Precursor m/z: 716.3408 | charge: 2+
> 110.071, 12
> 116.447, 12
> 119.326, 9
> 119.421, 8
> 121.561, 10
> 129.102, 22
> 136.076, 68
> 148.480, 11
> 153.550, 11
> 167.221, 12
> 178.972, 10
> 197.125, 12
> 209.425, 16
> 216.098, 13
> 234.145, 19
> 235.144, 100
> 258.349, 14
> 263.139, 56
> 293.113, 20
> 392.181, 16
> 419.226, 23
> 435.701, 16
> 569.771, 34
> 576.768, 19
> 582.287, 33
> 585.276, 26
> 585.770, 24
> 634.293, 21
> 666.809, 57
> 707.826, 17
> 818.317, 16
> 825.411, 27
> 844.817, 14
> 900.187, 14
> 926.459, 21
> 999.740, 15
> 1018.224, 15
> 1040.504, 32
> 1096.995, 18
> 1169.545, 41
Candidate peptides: {"VYENTN(+0.98)KYGQSK": "high, 98%"}
PTMs: deamidation on N6
Calculated mass: 1430.6678 Da
Share of listed intensity explained: 66%
Bonds covered: 8 of 11
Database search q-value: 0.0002
Residues whose order the peaks leave open: N6-K7, G9-Q10, S11-K12
Peak assignments: [(235.14, "a2"), (136.08, "imm(Y)"), (666.81, "y11++"), (263.14, "b2"), (1169.55, "y10"), (582.29, "y5"), (1040.50, "y9"), (825.41, "y7"), (585.28, "y10++"), (419.23, "y4"), (129.10, "y1-H2O"), (926.46, "y8"), (293.11, "YE internal"), (234.15, "y2"), (576.77, "y10-NH3++"), (707.83, "precursor-NH3++"), (392.18, "b3"), (216.10, "NT internal")]

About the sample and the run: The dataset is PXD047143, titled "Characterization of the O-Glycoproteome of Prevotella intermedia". The origin of the sample is Prevotella intermedia ATCC 25611 = DSM 20706. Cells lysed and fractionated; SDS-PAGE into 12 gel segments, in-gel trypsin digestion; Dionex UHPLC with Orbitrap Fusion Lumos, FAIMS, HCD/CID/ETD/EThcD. Proteins were proteolysed with trypsin. The instrument was Orbitrap Fusion Lumos.